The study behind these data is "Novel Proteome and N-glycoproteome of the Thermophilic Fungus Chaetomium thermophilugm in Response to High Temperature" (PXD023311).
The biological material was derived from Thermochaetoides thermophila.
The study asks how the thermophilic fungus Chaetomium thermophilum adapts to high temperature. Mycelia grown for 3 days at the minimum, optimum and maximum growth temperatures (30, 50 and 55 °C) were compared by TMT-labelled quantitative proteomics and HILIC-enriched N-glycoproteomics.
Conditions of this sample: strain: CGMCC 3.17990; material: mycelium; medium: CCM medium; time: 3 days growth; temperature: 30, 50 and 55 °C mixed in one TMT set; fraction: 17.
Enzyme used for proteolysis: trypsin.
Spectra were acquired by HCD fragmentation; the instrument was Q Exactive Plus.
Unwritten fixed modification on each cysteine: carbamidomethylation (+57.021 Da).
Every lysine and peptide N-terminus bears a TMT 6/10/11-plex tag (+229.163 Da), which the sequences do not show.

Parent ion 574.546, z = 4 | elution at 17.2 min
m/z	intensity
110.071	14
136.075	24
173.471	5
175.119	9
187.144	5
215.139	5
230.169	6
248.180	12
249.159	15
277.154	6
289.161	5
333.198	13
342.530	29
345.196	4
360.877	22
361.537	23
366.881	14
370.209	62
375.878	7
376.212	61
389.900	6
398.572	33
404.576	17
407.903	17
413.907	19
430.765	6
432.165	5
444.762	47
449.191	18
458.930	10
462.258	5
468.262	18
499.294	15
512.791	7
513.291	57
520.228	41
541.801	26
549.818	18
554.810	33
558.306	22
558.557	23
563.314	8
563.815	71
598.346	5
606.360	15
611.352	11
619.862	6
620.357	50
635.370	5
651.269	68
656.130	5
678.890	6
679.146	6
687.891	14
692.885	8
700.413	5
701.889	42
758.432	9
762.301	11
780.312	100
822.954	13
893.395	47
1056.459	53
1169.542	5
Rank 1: DGKEHTIYIEMACNR
Confidence: 0.99
Molecular formula: C92[13C]8H161N25[15N]2O30S2
Share of listed intensity explained: 68%
Bond coverage: 12 of 14
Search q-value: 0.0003
Source protein: Alpha-mannosidase (CTHT_0067100, G0SGP6)
Protein positions: 162-176
Observed mass: 2294.155 Da
Stretches of unproven order: G2-E4
Matched peaks: 175.119 [y1 +R], 289.161 [y2 +N], 449.191 [y3 +C], 520.228 [y4 +A], 651.269 [y5 +M], 780.312 [y6 +E], 893.395 [y7 +I], 1056.459 [y8 +Y], 1169.542 [y9 +I], 345.196 [b1 +D], 444.762 [b4²⁺ +GKE], 513.291 [b5²⁺ +H], 342.530 [b5³⁺], 563.815 [b6²⁺ +T], 376.212 [b6³⁺], 620.357 [b7²⁺ +I], 413.907 [b7³⁺], 701.889 [b8²⁺ +Y], 468.262 [b8³⁺], 758.432 [b9²⁺ +I], 822.954 [b10²⁺ +E], 432.165 [y3-NH3], 762.301 [y6-H2O], 554.810 [b6-H2O²⁺], 611.352 [b7-H2O²⁺], 692.885 [b8-H2O²⁺], 187.144 [int. TI-CO], 215.139 [int. TI], 249.159 [int. IY-CO], 277.154 [int. IY], 110.071 [H immonium], 136.075 [Y immonium], 230.169 [intact tag]